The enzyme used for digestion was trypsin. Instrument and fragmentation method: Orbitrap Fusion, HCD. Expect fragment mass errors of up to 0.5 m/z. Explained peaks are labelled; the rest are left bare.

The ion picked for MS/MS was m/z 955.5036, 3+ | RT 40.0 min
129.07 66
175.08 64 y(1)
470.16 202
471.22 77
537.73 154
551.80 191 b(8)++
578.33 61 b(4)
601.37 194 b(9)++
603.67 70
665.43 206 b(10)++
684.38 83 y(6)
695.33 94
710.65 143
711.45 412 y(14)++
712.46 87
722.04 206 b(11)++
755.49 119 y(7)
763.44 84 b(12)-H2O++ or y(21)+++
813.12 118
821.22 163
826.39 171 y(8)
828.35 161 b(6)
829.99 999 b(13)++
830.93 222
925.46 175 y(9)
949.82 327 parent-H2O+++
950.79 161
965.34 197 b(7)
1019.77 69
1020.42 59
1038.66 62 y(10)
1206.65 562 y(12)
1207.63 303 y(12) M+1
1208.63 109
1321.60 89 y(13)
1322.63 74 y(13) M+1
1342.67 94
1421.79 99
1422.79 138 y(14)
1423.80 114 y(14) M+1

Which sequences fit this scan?
* ERYELHHHVQITDPAIVAAATLSHR | 0.99